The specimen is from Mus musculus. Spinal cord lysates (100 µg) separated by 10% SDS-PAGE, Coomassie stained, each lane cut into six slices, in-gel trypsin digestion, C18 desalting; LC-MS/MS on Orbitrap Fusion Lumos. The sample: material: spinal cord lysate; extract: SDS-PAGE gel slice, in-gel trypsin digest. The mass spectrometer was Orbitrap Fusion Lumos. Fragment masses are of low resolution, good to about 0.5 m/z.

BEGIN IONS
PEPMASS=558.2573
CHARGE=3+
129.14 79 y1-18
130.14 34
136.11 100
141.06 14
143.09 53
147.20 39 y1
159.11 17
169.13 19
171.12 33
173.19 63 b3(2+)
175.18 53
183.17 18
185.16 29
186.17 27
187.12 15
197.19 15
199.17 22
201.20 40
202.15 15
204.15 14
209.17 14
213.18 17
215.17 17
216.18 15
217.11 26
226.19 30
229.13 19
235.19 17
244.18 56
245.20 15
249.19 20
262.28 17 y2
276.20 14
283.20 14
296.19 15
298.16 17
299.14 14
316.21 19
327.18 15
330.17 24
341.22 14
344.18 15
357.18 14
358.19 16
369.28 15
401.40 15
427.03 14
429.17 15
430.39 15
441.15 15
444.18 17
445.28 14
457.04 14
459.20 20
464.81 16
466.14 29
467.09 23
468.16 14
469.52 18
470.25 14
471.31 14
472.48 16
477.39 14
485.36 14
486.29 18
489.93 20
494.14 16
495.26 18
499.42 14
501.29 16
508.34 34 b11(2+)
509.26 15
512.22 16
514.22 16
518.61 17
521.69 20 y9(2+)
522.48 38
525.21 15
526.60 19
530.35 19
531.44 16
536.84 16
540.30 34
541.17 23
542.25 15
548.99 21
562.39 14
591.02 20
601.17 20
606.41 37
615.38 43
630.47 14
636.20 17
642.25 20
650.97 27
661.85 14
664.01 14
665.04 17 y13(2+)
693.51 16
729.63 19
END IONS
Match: EKSGSAANKAAT(+79.97)NTDK
How sure: 30%
Other candidates: EKSGSAANKAATNT(+79.97)DK (confidence 20%); something unlisted (confidence 50%)
The site of the modification is ambiguous.